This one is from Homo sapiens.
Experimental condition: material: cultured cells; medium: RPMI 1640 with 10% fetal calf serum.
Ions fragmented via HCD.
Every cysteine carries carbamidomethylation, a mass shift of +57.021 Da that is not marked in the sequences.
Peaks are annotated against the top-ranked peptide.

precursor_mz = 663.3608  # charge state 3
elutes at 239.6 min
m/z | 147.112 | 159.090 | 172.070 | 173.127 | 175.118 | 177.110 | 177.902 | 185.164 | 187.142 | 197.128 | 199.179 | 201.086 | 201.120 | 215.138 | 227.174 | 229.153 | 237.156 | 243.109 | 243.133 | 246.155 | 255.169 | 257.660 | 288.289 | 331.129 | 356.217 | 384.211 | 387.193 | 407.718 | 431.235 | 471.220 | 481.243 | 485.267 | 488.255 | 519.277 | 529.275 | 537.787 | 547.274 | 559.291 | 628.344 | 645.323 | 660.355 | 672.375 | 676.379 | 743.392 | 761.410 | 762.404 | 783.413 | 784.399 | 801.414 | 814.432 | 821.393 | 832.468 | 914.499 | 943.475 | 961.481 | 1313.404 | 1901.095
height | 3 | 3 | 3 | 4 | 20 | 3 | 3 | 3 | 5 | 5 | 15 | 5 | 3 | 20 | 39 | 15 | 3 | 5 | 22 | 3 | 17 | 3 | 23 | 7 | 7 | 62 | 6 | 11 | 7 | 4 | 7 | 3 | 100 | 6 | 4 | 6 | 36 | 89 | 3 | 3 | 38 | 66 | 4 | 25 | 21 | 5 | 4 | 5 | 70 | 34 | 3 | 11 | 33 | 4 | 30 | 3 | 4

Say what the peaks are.
y1 +R at 175.118; y2 +A at 246.155; y4 +NA at 431.235; y5 +G at 488.255; y6 +A at 559.291; y7 +L at 672.375; y8 +E at 801.414; y9 +L at 914.499; b2 +[Acetyl]-VL at 255.169; b3 +E at 384.211; b4 +Y at 547.274; b5 +L at 660.355; b6 +T at 761.410; b8 +AE at 961.481; y8-H2O at 783.413; b2-H2O at 237.156; b6-H2O at 743.392; b7-H2O at 814.432; b8-H2O at 943.475; a2 at 227.174; a3 at 356.217; a4 at 519.277; GN internal at 172.070; LT-CO internal at 187.142; LT-H2O internal at 197.128; AE internal at 201.086; LT internal at 215.138; AGN internal at 243.109; LE internal at 243.133

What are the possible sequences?
[Acetyl]-VLEYLTAEILELAGNAAR - 99%